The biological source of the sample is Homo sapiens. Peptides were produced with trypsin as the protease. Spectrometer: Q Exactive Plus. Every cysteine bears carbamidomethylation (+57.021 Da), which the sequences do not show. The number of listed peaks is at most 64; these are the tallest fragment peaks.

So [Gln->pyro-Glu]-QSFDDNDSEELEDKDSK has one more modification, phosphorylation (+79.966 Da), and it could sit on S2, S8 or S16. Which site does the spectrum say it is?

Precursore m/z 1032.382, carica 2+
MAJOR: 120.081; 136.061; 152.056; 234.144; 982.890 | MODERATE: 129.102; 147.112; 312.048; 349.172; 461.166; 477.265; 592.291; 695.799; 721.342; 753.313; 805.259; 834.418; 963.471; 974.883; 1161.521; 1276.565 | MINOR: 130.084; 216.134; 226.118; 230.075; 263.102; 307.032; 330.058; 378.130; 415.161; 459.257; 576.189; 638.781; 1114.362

The assignment to S8 agrees with b4 at 461.166, b5 at 576.189 and b7 at 805.259, while the assignment to S2 does not. The observation of y2 at 234.144, y5 at 592.291 and y7 at 834.418 is consistent with S8 and inconsistent with S16. The modification lies on S8, hence [Gln->pyro-Glu]-QSFDDNDS[Phospho]EELEDKDSK.

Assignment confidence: almost certain, 99%
Assignments: imm. F at 120.081 | y1-18 at 129.102 | y1-17 at 130.084 | y1 at 147.112 | y2-18 at 216.134 | internal DN at 230.075 | y2 at 234.144 | internal FD at 263.102 | y3 at 349.172 | internal FDD at 378.130 | y4-18 at 459.257 | b4 at 461.166 | y4 at 477.265 | b5 at 576.189 | y5 at 592.291 | y11-98(2+) at 638.781 | y12-98(2+) at 695.799 | y6 at 721.342 | y13-98(2+) at 753.313 | b7 at 805.259 | y7 at 834.418 | y8 at 963.471 | y10-98 at 1161.521